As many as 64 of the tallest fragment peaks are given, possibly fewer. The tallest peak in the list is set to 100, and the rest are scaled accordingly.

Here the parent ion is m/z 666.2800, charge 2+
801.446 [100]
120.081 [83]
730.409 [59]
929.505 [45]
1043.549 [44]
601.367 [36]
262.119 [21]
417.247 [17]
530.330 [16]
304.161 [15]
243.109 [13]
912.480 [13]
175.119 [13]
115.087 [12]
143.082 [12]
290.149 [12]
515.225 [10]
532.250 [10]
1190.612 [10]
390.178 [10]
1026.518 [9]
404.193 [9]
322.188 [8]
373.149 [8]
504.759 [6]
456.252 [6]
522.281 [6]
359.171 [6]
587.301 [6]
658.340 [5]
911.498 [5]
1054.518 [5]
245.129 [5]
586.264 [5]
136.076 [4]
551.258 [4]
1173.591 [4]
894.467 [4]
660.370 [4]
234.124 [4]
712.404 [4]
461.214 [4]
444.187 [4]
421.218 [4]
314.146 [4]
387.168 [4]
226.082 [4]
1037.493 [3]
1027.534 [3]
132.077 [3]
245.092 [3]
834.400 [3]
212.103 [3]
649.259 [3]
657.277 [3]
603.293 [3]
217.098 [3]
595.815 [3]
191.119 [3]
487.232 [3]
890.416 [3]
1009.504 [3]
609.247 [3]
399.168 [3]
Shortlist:
1) QNFMMFDQDR: strong
PTMs: none
Molecular formula: C56H82N16O18S2
Calculated mass: 1330.5434 Da
Mass error: +1.5 ppm
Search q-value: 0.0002
Precursor neutral mass: 1330.545 Da
Stretches of unproven order: Q1-N2, M4-Q8
Fragment assignments:
801.446 [100] ?
120.081 [83] imm F
730.409 [59] ?
929.505 [45] ?
1043.549 [44] ?
601.367 [36] ?
262.119 [21] ?
417.247 [17] ?
530.330 [16] ?
304.161 [15] ?
243.109 [13] b2
912.480 [13] ?
175.119 [13] y1
115.087 [12] ?
143.082 [12] ?
290.149 [12] y2
515.225 [10] y4-18
532.250 [10] ?
1190.612 [10] ?
390.178 [10] b3
1026.518 [9] ?
404.193 [9] ?
322.188 [8] ?
373.149 [8] b3-17
504.759 [6] ?
456.252 [6] ?
522.281 [6] ?
359.171 [6] ?
587.301 [6] ?
658.340 [5] ?
911.498 [5] ?
1054.518 [5] ?
245.129 [5] ?
586.264 [5] ?
136.076 [4] ?
551.258 [4] ?
1173.591 [4] ?
894.467 [4] ?
660.370 [4] ?
234.124 [4] ?
712.404 [4] ?
461.214 [4] ?
444.187 [4] ?
421.218 [4] ?
314.146 [4] ?
387.168 [4] ?
226.082 [4] b2-17
1037.493 [3] ?
1027.534 [3] ?
132.077 [3] ?
245.092 [3] ?
834.400 [3] ?
212.103 [3] ?
649.259 [3] ?
657.277 [3] precursor-18^2
603.293 [3] ?
217.098 [3] ?
595.815 [3] ?
191.119 [3] ?
487.232 [3] ?
890.416 [3] ?
1009.504 [3] ?
609.247 [3] ?
399.168 [3] ?
Probably co-isolated: AAFNQAEALIER, charge 2, m/z 666.85; its peaks: 143.082 (b2), 304.161 (y2), 404.193 (b4), 417.247 (y3), 530.330 (y4), 532.250 (b5), 601.367 (y5), 730.409 (y6), 801.446 (y7), 929.505 (y8), 1043.549 (y9), 1190.612 (y10)

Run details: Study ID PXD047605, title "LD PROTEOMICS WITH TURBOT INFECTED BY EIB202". This one is from Scophthalmus maximus. Conditions of this sample: material: liver lipid droplets; time: 48 hours post-injection; treatment: PBS injection (control). Digestion enzyme: trypsin. The peptide ions were fragmented by HCD; the mass spectrometer was Q Exactive HF.